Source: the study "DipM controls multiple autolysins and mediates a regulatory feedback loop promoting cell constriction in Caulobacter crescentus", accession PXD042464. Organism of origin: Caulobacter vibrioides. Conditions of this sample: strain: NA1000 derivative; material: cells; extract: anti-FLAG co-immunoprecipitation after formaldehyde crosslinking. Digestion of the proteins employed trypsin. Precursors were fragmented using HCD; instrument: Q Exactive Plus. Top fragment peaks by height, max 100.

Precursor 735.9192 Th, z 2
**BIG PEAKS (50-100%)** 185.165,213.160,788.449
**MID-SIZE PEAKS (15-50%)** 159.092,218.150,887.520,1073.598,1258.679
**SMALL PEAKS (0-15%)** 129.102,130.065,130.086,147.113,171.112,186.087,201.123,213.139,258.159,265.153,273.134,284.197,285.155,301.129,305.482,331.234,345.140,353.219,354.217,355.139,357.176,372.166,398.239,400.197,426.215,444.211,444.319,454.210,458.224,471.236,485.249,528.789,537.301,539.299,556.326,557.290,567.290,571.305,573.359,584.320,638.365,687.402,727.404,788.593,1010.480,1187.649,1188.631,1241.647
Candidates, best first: {"LVANWVTNELLAK": "high"}
Calculated monoisotopic mass: 1469.8242 Da; Bonds covered: 11 of 12; Protein match: Aspartyl/glutamyl-tRNA(Asn/Gln) amidotransferase subunit B (gatB, Q9A5L1); Location: 363-375; Protein's organism: Caulobacter vibrioides; Precursor neutral mass: 1469.824 Da; Stretches of unproven order: L1-V2
Annotated peaks:
147.113 y(1) +K
218.150 y(2) +A
331.234 y(3) +L
444.319 y(4) +L
573.359 y(5) +E
687.402 y(6) +N
788.449 y(7) +T
887.520 y(8) +V
1073.598 y(9) +W
537.301 y(9)++
1187.649 y(10) +N
1258.679 y(11) +A
213.160 b(2) +LV
284.197 b(3) +A
398.239 b(4) +N
584.320 b(5) +W
129.102 y(1)-H2O
130.086 y(1)-NH3
201.123 y(2)-NH3
528.789 y(9)-NH3++
1241.647 y(11)-NH3
567.290 b(5)-NH3
185.165 a(2)
556.326 a(5)
727.404 parent-NH3++
171.112 int(VA)
186.087 int(AN)
273.134 int(NW-CO)
285.155 int(VAN)
301.129 int(NW)
345.140 int(TNE)
357.176 int(NEL)
372.166 int(ANW)
400.197 int(NWV)
444.211 int(VTNE)
458.224 int(TNEL)
471.236 int(VANW)
159.092 imm W